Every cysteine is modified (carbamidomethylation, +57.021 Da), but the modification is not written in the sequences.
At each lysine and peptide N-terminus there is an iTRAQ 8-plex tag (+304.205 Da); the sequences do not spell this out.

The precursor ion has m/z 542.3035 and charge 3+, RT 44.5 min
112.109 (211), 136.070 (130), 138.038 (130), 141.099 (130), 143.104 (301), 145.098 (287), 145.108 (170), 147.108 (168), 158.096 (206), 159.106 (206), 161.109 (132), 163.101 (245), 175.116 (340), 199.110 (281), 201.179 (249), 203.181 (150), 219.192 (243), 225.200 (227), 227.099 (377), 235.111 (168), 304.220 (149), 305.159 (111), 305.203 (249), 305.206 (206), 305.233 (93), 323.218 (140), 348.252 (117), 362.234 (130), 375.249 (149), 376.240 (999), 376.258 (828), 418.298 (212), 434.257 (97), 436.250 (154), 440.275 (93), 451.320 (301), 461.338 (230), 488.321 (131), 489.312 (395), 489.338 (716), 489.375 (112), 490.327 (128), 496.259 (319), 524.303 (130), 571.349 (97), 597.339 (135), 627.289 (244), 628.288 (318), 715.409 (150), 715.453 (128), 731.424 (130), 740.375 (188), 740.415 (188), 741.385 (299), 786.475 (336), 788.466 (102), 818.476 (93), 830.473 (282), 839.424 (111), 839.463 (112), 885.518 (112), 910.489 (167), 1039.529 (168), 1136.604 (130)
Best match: AIPEAVLMSSFR (confidence 99%)
Modified residues: only the fixed ones
Formula: C66[13C]7H121N18[15N]O20S
Calculated mass: 1623.8961 Da
Precursor mass error: -4.6 ppm
Matched intensity: 31%
Protein: Cupin type-1 domain-containing protein (Ahy_B02g060147, A0A445AI08)
Organism: Arachis hypogaea
Observed mass: 1623.889 Da
Order not fixed by the main ion series: S9-F11
Peaks accounted for:
158.096  y1-NH3
175.116  y1
305.159  y2-NH3
348.252  a1
376.258  b1
461.338  a2
489.338  b2
496.259  y4
627.289  y5
740.375  y6
786.475  b5
839.463  y7
885.518  b6
910.489  y8
1039.529  y9
1136.604  y10

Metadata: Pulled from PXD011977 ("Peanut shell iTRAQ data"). The sample comes from Arachis hypogaea. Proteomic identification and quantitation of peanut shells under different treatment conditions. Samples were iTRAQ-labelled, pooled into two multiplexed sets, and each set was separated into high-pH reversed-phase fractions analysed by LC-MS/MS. Recorded for this sample: run type: fraction series; material: shell; extract: high-pH reversed-phase peptide fraction; itraq channels: mixed treatment conditions. The proteins underwent trypsin digestion. Instrument = TripleTOF 5600.